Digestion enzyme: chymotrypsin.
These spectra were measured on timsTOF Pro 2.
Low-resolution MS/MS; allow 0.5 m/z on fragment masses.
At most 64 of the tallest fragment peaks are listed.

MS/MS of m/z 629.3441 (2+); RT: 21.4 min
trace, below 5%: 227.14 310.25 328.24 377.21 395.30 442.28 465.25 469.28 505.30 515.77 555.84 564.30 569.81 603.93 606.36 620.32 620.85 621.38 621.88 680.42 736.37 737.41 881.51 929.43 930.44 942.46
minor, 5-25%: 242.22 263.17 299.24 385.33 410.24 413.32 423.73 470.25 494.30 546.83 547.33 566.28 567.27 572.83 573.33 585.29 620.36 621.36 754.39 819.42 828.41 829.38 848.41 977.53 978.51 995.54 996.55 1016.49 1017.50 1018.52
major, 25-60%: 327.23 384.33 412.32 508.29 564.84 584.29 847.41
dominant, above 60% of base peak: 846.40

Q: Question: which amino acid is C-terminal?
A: Phenylalanine, symbol F.

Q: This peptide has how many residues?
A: Length: 11 residues.

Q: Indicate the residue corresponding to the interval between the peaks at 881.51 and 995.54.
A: The spacing comes out at 114.03. That corresponds to asparagine (N), residue mass 114.04.

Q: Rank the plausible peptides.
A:
1. LKGIPEDKNPF | confident

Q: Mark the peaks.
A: 242.22 [b(2)] | 263.17 [y(2)] | 299.24 [b(3)] | 377.21 [y(3)] | 384.33 [a(4)] | 395.30 [b(4)-17] | 412.32 [b(4)] | 413.32 [b(4) iso1] | 423.73 [y(7)^2] | 505.30 [y(4)] | 546.83 [b(10)^2] | 572.83 [y(10)^2] | 621.36 [b(6)-17] | 736.37 [b(7)-17] | 828.41 [y(7)-18] | 829.38 [y(7)-17] | 846.40 [y(7)] | 847.41 [y(7) iso1] | 881.51 [b(8)] | 942.46 [y(8)-17] | 977.53 [b(9)-18] | 978.51 [b(9)-17] | 995.54 [b(9)] | 996.55 [b(9) iso1] | 1016.49 [y(9)] | 1017.50 [y(9) iso1]

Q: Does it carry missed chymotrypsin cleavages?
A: Cleavage was missed after L1, for a total of 1.